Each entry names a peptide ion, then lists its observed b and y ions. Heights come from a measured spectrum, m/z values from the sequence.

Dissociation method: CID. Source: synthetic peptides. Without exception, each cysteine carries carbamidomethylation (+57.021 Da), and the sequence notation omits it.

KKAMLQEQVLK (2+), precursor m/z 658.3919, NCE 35
(257.197 3) (b2+)|(260.197 7) (y2+)|(328.234 3) (b3+)|(359.265 5) (y3+)|(372.716 1) (y6++)|(415.234 4) (b7++)
(459.275 4) (b4+)|(487.324 10) (y4+)|(494.778 3) (y8++)|(528.797 3) (b9++)|(530.297 18) (y9++)|(572.359 12) (b5+)
(585.339 17) (b10++)|(594.344 100) (y10++)|(616.366 6) (y5+)|(700.417 7) (b6+)|(744.425 14) (y6+)|(829.460 10) (b7+)
(857.509 16) (y7+)|(957.519 7) (b8+)|(988.550 16) (y8+)|(1056.587 15) (b9+)|(1059.587 48) (y9+)|(1169.671 17) (b10+)
(1187.682 10) (y10+)

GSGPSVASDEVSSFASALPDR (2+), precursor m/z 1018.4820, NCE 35
(386.167 4) (b5+)|(387.199 87) (y3+)|(485.235 7) (b6+)|(500.283 55) (y4+)|(556.273 4) (b7+)|(571.320 22) (y5+)
(575.299 1) (y11++)|(643.305 3) (b8+)|(658.352 59) (y6+)|(729.389 48) (y7+)|(740.849 5) (y14++)|(758.332 10) (b9+)
(776.368 2) (y15++)|(869.418 14) (y17++)|(876.457 32) (y8+)|(887.374 10) (b10+)|(917.945 20) (y18++)|(946.455 33) (y19++)
(963.489 44) (y9+)|(986.443 35) (b11+)|(989.971 3) (y20++)|(1050.521 100) (y10+)|(1073.475 9) (b12+)|(1149.590 32) (y11+)
(1160.507 6) (b13+)|(1278.632 27) (y12+)|(1307.575 11) (b14+)|(1378.612 12) (b15+)|(1393.659 24) (y13+)|(1465.644 8) (b16+)
(1480.691 56) (y14+)|(1536.681 17) (b17+)|(1551.729 82) (y15+)|(1649.765 46) (b18+)|(1650.797 50) (y16+)|(1737.829 1) (y17+)
(1861.845 4) (b20+)

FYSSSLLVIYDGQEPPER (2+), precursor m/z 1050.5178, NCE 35
(401.214 2) (y3+)|(498.267 100) (y4+)|(627.310 15) (y5+)|(685.319 3) (b6+)|(755.368 7) (y6+)|(798.403 8) (b7+)
(812.390 33) (y7+)|(897.472 23) (b8+)|(927.417 36) (y8+)|(976.984 2) (y17++)|(1010.556 28) (b9+)|(1090.480 76) (y9+)
(1173.619 12) (b10+)|(1203.564 76) (y10+)|(1288.646 12) (b11+)|(1302.632 33) (y11+)|(1345.667 3) (b12+)|(1415.717 15) (y12+)
(1473.726 11) (b13+)|(1528.801 2) (y13+)|(1602.769 80) (b14+)|(1615.833 2) (y14+)|(1699.821 2) (b15+)|(1925.917 5) (b17+)

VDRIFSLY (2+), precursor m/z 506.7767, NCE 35
(182.081 41) (y1+)|(295.165 11) (y2+)|(371.204 3) (b3+)|(382.197 11) (y3+)|(416.240 18) (b7++)|(484.288 20) (b4+)
(529.266 5) (y4+)|(631.356 28) (b5+)|(642.350 2) (y5+)|(718.388 17) (b6+)|(798.451 3) (y6+)|(831.472 100) (b7+)